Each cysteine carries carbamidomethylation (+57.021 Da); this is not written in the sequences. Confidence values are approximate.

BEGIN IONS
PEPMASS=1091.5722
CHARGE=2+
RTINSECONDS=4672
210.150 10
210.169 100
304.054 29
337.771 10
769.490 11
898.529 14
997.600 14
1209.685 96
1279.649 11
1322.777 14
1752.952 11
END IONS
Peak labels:
y7 769.490
y8 +E 898.529
y9 +V 997.600
y11 +PD 1209.685
y12 +L 1322.777
Proposed sequence: LVDQQM(+15.99)ELPDVEGTPLLIR
Confidence: 90%
Elemental formula: C95H160N24O32S
Monoisotopic mass: 2181.1351 Da
Matched intensity: 47%
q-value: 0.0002
Protein: Nuclear factor NF7 (TGME49_248810, S8ES02)
Position in protein: 390-408
Species: Toxoplasma gondii
Observed mass: 2181.130 Da

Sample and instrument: The sample comes from Toxoplasma gondii. Proteins were cut into peptides with trypsin. Measured on Q Exactive HF.